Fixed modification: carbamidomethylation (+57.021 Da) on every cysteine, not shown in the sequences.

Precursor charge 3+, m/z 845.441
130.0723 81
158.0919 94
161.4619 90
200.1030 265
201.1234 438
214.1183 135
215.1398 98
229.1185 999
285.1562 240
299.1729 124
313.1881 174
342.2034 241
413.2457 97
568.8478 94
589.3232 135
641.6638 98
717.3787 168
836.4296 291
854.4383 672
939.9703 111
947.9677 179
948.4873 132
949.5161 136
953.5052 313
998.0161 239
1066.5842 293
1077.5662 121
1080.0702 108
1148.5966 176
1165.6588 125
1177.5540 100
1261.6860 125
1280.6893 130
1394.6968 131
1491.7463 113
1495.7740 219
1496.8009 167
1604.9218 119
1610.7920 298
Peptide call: VEIAQVNAVDTNDVLVHQAELEK (0.99)
Modified residues: none; Theoretical neutral mass: 2533.3024 Da; Cleavages seen: 13 of 22; Observed mass: 2533.301 Da; Order taken from the database: V1-E2, Q5-V6, N7-V9, T11-N12, A19-K23
Annotation:
* 589.3232 = y5
* 717.3787 = y6
* 854.4383 = y7
* 953.5052 = y8
* 1066.5842 = y9
* 1165.6588 = y10
* 1280.6893 = y11
* 1495.7740 = y13
* 1610.7920 = y14
* 947.9677 = y17(2+)
* 229.1185 = b2
* 342.2034 = b3
* 413.2457 = b4
* 836.4296 = y7-18
* 201.1234 = a2
* 200.1030 = int. AQ
* 214.1183 = int. VN
* 285.1562 = int. VNA
* 299.1729 = int. AQV
* 313.1881 = int. IAQ

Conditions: Protease used: trypsin. Mass spectrometer: Q Exactive HF. Fragmentation method: HCD.